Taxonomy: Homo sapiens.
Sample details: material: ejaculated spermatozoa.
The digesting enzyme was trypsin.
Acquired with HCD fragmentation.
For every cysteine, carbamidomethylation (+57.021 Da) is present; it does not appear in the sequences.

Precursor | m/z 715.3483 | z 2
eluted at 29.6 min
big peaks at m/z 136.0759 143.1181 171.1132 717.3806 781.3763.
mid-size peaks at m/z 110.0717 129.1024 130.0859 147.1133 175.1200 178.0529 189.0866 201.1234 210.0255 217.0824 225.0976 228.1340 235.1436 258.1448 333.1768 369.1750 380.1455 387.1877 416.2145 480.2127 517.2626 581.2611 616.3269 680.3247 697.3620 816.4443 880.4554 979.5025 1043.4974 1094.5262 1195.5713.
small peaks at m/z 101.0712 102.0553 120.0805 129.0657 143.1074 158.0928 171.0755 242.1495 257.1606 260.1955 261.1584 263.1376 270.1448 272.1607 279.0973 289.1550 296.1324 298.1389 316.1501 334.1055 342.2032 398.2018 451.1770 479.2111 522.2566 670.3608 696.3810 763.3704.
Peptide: AVTDYVTVTM[Oxidation]GEK, near certain
Calculated monoisotopic mass: 1428.6806 Da
Share of listed intensity explained: 73%
Bonds covered: 9 of 12
Protein match: Dynein axonemal heavy chain 10 (DNAH10, Q8IVF4)
Location: 3844-3856
Protein's organism: Homo sapiens
Observed mass: 1428.682 Da
Residues the ladder does not order: A1-V2, Y5-V6, G11-E12
Fragment assignments: imm. E 102.06, y1-H2O 129.10, y1-NH3 130.09, imm. Y 136.08, a2 143.12, y1 147.11, b2 171.11, int. TD-CO 189.09, int. VT 201.12, int. TD 217.08, int. YV-CO 235.14, y2-H2O 258.14, int. YV 263.14, b3 272.16, int. DY 279.10, y3-NH3 316.15, y3 333.18, int. M[Oxidation]GE 334.11, b4-H2O 369.18, int. TDY 380.15, b4 387.19, y4-CH4SO 416.21, int. VTDY 479.21, y4 480.21, y5-CH4SO 517.26, y9^2 522.26, y5 581.26, y6-CH4SO 616.33, y6 680.32, y7-CH4SO 717.38, y7-H2O 763.37, y7 781.38, y8-CH4SO 816.44